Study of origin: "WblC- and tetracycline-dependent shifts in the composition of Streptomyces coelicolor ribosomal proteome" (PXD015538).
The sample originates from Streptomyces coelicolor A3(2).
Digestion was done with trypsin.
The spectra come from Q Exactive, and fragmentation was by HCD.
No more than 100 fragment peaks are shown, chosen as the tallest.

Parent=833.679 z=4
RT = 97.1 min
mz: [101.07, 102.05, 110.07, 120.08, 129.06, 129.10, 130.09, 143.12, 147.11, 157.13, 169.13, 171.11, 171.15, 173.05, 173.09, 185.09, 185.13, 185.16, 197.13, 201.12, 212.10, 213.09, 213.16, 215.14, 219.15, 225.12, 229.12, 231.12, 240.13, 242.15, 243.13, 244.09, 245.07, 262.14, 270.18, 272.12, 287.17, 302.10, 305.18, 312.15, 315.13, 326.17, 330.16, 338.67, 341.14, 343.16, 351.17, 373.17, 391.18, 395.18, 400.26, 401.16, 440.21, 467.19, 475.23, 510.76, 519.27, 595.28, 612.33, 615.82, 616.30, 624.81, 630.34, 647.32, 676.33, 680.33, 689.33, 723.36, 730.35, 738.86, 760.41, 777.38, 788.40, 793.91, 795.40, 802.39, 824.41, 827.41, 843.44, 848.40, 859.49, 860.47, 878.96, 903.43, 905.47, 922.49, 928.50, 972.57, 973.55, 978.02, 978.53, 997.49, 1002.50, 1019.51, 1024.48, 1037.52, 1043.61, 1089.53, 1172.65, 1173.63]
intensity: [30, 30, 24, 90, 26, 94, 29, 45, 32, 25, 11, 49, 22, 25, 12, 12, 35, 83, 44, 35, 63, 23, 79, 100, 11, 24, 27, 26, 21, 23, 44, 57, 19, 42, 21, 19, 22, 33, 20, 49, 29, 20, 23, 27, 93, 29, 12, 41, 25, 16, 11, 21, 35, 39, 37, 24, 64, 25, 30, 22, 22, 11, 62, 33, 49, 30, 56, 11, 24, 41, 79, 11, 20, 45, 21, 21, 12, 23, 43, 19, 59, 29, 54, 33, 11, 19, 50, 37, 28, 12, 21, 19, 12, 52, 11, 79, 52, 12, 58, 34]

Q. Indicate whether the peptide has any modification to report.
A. Negative.

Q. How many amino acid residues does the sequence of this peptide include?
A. 30 amino acid residues.

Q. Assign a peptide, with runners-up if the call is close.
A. ELSIKHDVDPNEVVAVGDEIEALVLQKEDK
Assignment confidence: 0.99

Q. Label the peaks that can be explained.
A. a2 at 215.14; y1-H2O at 129.10; int(PNE) at 341.14; int(LV-CO) at 185.16; int(LV) at 213.16; b9 at 1037.52; y6 at 760.41; y4 at 519.27; int(PN) at 212.10; y7 at 859.49; y10 at 1172.65; int(NE) at 244.09; b12^2 at 689.33; y16^2 at 878.96; y9 at 1043.61; b9-H2O at 1019.51; y17^2 at 928.50; int(VA) at 171.11; b3-H2O at 312.15; y14^2 at 793.91; int(VA-CO) at 143.12; b2 at 243.13; y15^2 at 843.44; y2 at 262.14; b13^2 at 738.86; y3-H2O at 373.17; int(HDVD) at 467.19; y8 at 972.57; int(PNEV) at 440.21; int(AL) at 185.13; int(LS) at 201.12; y5 at 647.32; int(GDE) at 302.10; y1 at 147.11; b12-H2O^2 at 680.33; a1 at 102.05; imm. Q at 101.07; int(NEV) at 343.16; y1-NH3 at 130.09; int(EV) at 229.12; int(GD) at 173.05; int(AL-CO) at 157.13; y3 at 391.18; imm. H at 110.07; b9-NH3^2 at 510.76; b13-NH3^2 at 730.35; b2-H2O at 225.12; int(DP) at 213.09; b3 at 330.16; int(LQ) at 242.15; y7^3 at 287.17; b11-NH3^2 at 616.30; int(VGDE) at 401.16; int(VVA) at 270.18; b14^2 at 788.40; int(DE) at 245.07; int(VGD) at 272.12; b8 at 922.49; y18^2 at 978.02; int(DP-CO) at 185.09; b8-NH3 at 905.47; b11^2 at 624.81

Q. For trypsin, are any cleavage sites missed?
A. After K5 and K27; 2 in total.

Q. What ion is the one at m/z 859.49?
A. The peak at m/z 859.49 belongs to y7, i.e. the last 7 residues (VLQKEDK), charge 1+.